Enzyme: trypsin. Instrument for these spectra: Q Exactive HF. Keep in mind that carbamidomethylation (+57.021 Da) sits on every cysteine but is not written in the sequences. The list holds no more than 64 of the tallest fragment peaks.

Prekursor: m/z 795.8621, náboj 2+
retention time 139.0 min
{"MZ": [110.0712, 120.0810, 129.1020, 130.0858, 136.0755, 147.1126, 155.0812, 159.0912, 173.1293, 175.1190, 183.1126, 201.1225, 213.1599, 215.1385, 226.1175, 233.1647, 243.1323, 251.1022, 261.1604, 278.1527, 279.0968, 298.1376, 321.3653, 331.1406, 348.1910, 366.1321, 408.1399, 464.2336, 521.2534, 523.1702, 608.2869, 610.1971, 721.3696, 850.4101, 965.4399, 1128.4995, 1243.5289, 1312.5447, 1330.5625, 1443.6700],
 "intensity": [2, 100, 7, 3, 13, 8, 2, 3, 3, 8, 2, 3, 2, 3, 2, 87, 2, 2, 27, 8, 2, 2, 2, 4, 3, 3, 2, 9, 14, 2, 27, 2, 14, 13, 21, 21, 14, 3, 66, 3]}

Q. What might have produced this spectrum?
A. FLSDYDELSGWMK, 99%

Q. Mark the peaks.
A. 147.11 is y1, 278.15 is y2, 464.23 is y3, 521.25 is y4, 608.29 is y5, 721.37 is y6, 850.41 is y7, 965.44 is y8, 1128.50 is y9, 1243.53 is y10, 1330.56 is y11, 261.16 is b2, 348.19 is b3, 129.10 is y1-H2O, 130.09 is y1-NH3, 1312.54 is y11-H2O, 233.16 is a2, 173.13 is internal LS-CO, 183.11 is internal LS-H2O, 201.12 is internal LS, 215.14 is internal EL-CO, 243.13 is internal EL, 251.10 is internal DY-CO, 279.10 is internal DY, 331.14 is internal SGW, 366.13 is internal SDY, 408.14 is internal YDE, 523.17 is internal DYDE, 120.08 is imm F, 136.08 is imm Y, 159.09 is imm W

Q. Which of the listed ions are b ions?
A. b2 and b3.

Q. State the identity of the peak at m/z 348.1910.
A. You are looking at b3 at m/z 348.1910, which corresponds to the first 3 residues (FLS), charge 1+.